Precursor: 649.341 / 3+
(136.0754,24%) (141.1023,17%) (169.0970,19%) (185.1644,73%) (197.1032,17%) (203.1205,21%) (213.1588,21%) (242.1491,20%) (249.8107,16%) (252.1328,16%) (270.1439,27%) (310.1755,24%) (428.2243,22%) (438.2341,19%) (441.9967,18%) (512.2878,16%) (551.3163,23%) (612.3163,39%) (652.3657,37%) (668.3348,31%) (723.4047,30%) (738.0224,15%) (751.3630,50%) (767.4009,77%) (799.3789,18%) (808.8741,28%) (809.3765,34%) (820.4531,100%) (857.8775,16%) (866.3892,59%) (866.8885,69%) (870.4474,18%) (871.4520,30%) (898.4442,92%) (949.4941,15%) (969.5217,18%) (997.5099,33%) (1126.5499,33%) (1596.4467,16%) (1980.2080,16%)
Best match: VN(deam)GRPLEMVEPATLQYK, good
PTMs: deamidation on N2
Chemical formula: C86H140N22O27S
Calculated monoisotopic mass: 1944.9979 Da
Backbone bonds with an ion: 10 of 16
Taxon: Sparus aurata
Residues the ladder does not order: V1-R4, P5-E7, Y16-K17
Peak assignments: immonium Y at 136.0754 | int. PA-CO at 141.1023 | int. PA at 169.0970 | int. LQ at 242.1491 | int. PAT-H2O at 252.1328 | int. PAT at 270.1439 | y2 at 310.1755 | b4 at 428.2243 | y3 at 438.2341 | y4 at 551.3163 | y5 at 652.3657 | y6 at 723.4047 | b7 at 767.4009 | y7 at 820.4531 | a8 at 870.4474 | b8 at 898.4442 | y8 at 949.4941 | a9 at 969.5217 | b9 at 997.5099 | b10 at 1126.5499

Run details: This sample is of Sparus aurata origin. The sample: material: skin mucus; treatment: hypoxia. Protein digestion was performed with trypsin. The mass spectrometer used for acquisition was Q Exactive.